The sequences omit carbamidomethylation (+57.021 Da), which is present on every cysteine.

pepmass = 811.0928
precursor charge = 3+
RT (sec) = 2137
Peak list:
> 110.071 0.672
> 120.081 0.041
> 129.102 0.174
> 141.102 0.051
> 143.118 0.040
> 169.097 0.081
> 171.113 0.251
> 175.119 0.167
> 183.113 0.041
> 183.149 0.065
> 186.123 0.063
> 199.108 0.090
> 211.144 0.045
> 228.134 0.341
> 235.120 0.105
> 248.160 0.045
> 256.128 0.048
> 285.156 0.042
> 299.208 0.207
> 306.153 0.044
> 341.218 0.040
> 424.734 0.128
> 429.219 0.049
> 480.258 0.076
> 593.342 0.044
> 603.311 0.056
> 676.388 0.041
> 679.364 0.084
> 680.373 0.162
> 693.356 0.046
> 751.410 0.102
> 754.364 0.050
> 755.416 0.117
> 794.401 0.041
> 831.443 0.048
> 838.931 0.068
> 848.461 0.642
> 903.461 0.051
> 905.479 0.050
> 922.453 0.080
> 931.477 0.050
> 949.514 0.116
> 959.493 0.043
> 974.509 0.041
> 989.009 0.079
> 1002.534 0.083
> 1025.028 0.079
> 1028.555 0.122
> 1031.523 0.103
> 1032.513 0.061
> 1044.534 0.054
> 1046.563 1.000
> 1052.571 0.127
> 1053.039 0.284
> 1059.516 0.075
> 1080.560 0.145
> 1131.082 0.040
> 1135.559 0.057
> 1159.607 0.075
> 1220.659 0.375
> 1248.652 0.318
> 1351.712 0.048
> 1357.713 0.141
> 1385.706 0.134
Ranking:
1. LGGVGAGSRPPMPAHPTPASIFSAR [very strong]
Modifications: none
Calculated monoisotopic mass: 2430.2590 Da
Mass error: -1.0 ppm
Explained intensity: 78%
Backbone bonds with an ion: 15 of 24
Stretches of unproven order: L1-G2, G5-A6, G7-R9, P13-A14, P16-T17, F22-A24
Assigned peaks: 1046.563 (y10), 110.071 (imm(H)), 848.461 (y8), 1220.659 (a14), 228.134 (b3), 1248.652 (b14), 1053.039 (y21(2+)), 171.113 (b2), 175.119 (y1), 680.373 (y6), 1080.560 (b12), 1357.713 (a15), 1385.706 (b15), 424.734 (y8(2+)), 1052.571 (a12), 1028.555 (y10-18), 755.416 (b9), 949.514 (b11), 235.120 (HP internal), 751.410 (y7), 199.108 (PT internal), 169.097 (PA internal), 989.009 (y19(2+)), 480.258 (y4), 838.931 (y16(2+)), 603.311 (PASIFS internal), 1044.534 (y21-17(2+)), 141.102 (PA-28 internal), 831.443 (y8-17), 1351.712 (y13), 256.128 (PAS internal), 693.356 (b15(2+)), 593.342 (y5), 285.156 (GVGA internal), 120.081 (imm(F)), 1131.082 (y23(2+)), 143.118 (a2)

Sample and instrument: The sample: run type: standard. Fragmentation mode: HCD. Sample: chemically synthesised peptides.